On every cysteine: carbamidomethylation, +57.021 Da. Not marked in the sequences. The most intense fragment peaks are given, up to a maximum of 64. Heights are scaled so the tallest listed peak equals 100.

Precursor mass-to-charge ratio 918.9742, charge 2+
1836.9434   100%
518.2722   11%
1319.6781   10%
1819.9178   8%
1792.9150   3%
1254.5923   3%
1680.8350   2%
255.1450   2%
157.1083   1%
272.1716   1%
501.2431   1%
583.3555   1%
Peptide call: RFVDYINMSQPITPR
Match confidence: 90%
Modifications: none; Calculated mass: 1835.9352 Da; Intensity explained: 92%; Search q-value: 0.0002; From protein: RNA-binding protein (NVIE_028470, A0A060HUK8); Organism: Nitrososphaera viennensis; Measured neutral mass: 1835.934 Da
Peaks accounted for:
157.1083  y1-H2O
255.1450  y2-NH3
272.1716  y2
501.2431  b4-NH3
518.2722  b4
583.3555  y5
1254.5923  b10
1319.6781  y11
1680.8350  y14
1836.9434  prec

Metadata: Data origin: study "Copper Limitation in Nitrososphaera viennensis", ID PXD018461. In terms of species, the sample is from Nitrososphaera viennensis EN76. Biomass filtered, bead-beating lysis, TRIzol protein extraction, methanol/acetone wash, in-solution Lys-C/trypsin digestion, desalting; 0.5 µg peptides on EASY-Spray C18, label-free DDA HCD on Q Exactive Plus. Sample details: strain: EN76; material: cells; treatment: copper limitation (TETA chelator); time: 13 days; extract: TRIzol protein extract. Proteins were digested with trypsin. For these measurements the instrument was Q Exactive Plus. Note that fragments of known charge are reported as if singly charged.